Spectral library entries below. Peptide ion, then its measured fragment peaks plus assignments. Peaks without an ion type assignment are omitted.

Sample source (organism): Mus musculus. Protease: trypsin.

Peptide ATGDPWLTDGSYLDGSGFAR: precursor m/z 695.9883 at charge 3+
> 120.08, 278 [F immonium]
> 136.08, 1000 [Y immonium]
> 145.10, 48 [a2]
> 155.08, 43 [b2-H2O]
> 159.09, 120 [W immonium]
> 173.09, 69 [b2]
> 175.12, 180 [y1]
> 201.12, 69 [internal-LD-CO]
> 212.10, 41 [b3-H2O]
> 229.12, 44 [internal-LD]
> 256.14, 47 [internal-PW-CO]
> 284.14, 124 [internal-PW]
> 345.14, 55 [b4]
> 397.22, 57 [internal-PWL]
> 450.25, 119 [y4]
> 537.28, 91 [y5]
> 594.30, 432 [y6]
> 613.30, 43 [internal-PWLTD]
> 628.27, 56 [b6]
> 664.30, 191 [y13-H2O 2+]
> 691.31, 64 [y7-H2O]
> 709.33, 571 [y7]
> 741.35, 94 [b7]
> 822.41, 216 [y8]
> 842.41, 49 [b8]
> 985.47, 49 [y9]
> 1083.47, 77 [b11-H2O]
> 1101.49, 73 [b11]
Confidence: 99%

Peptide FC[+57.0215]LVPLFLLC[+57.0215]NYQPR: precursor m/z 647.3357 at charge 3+
> 120.08, 881 [F immonium]
> 133.04, 114 [C(cam) immonium]
> 136.08, 104 [Y immonium]
> 175.12, 140 [y1]
> 183.15, 85 [internal-PL-CO]
> 211.14, 163 [internal-PL]
> 233.16, 59 [internal-LF-CO]
> 246.13, 45 [internal-C[+57.0215]L-CO]
> 255.14, 113 [y2-NH3]
> 261.16, 69 [internal-LF]
> 272.17, 473 [y2]
> 274.12, 94 [internal-C[+57.0215]L]
> 275.08, 83 [internal-C[+57.0215]N]
> 308.11, 226 [b2]
> 358.21, 223 [internal-PLF]
> 373.19, 80 [internal-C[+57.0215]LV]
> 400.23, 140 [y3]
> 419.19, 47 [y6 2+]
> 421.19, 380 [b3]
> 438.14, 87 [internal-C[+57.0215]NY]
> 471.30, 129 [internal-PLFL]
> 492.26, 56 [a4]
> 520.26, 268 [b4]
> 563.29, 203 [y4]
> 617.31, 50 [b5]
> 677.34, 436 [y5]
> 730.39, 268 [b6]
> 820.34, 95 [y6-NH3]
> 837.37, 1000 [y6]
> 849.47, 67 [a7]
> 877.46, 268 [b7]
> 933.42, 43 [y7-NH3]
> 950.45, 549 [y7]
> 990.55, 57 [b8]
> 1063.54, 153 [y8]
> 1210.61, 80 [y9]
Confidence: 99%

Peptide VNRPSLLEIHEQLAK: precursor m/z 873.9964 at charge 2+
> 110.07, 152 [H immonium]
> 129.10, 72 [y1-H2O]
> 147.11, 81 [y1]
> 157.13, 33 [internal-LA-CO]
> 185.13, 37 [internal-LA]
> 218.15, 70 [y2]
> 242.15, 34 [internal-QL]
> 267.11, 34 [internal-HE]
> 313.19, 52 [internal-QLA]
> 331.23, 102 [y3]
> 370.22, 160 [b3]
> 395.17, 29 [internal-HEQ]
> 441.28, 39 [y4-H2O]
> 442.27, 44 [y4-NH3]
> 459.29, 89 [y4]
> 580.33, 228 [b10 2+]
> 588.33, 81 [y5]
> 644.85, 399 [b11 2+]
> 689.39, 33 [y12 2+]
> 708.88, 1000 [b12 2+]
> 725.39, 119 [y6]
> 756.41, 27 [b13-H2O 2+]
> 765.42, 439 [b13 2+]
> 780.48, 61 [b7]
> 792.43, 30 [b14-NH3 2+]
> 800.94, 344 [b14 2+]
> 838.48, 62 [y7]
> 864.99, 121 [parent-H2O 2+]
> 865.48, 142 [parent-NH3 2+]
> 881.52, 35 [a8]
> 909.51, 295 [b8]
> 994.60, 49 [a9]
> 1022.60, 240 [b9]
> 1131.67, 37 [a10]
> 1159.66, 149 [b10]
> 1260.71, 37 [a11]
> 1288.70, 163 [b11]
> 1377.78, 71 [y12]
> 1416.76, 52 [b12]
Confidence: 99%

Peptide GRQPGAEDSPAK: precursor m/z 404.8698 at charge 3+
> 101.07, 135 [Q immonium]
> 102.06, 333 [E immonium]
> 112.09, 92 [R-NH3 immonium]
> 129.10, 1000 [y1-H2O]
> 130.09, 420 [y1-NH3]
> 147.11, 527 [y1]
> 214.13, 95 [b2]
> 218.15, 62 [y2]
> 284.15, 66 [b6 2+]
> 315.20, 339 [y3]
> 342.19, 449 [b3]
> 402.24, 157 [y4]
> 479.24, 86 [b5-NH3]
> 496.26, 227 [b5]
> 517.26, 176 [y5]
> 539.30, 104 [a6]
> 567.30, 128 [b6]
> 628.29, 104 [y6-H2O]
> 646.30, 171 [y6]
> 717.34, 119 [y7]
> 774.35, 64 [y8]
Confidence: 99%

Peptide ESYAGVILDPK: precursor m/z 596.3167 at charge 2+
> 102.06, 197 [a1]
> 129.10, 457 [y1-H2O]
> 130.09, 99 [y1-NH3]
> 136.08, 988 [Y immonium]
> 147.11, 182 [y1]
> 189.09, 76 [a2]
> 199.07, 99 [b2-H2O]
> 217.08, 82 [b2]
> 226.15, 150 [y2-H2O]
> 244.17, 1000 [y2]
> 341.18, 77 [y3-H2O]
> 362.13, 188 [b3-H2O]
> 433.17, 107 [b4-H2O]
> 472.28, 79 [y4]
> 490.19, 129 [b5-H2O]
> 585.36, 193 [y5]
> 741.45, 285 [y7]
> 812.49, 173 [y8]
Confidence: 99%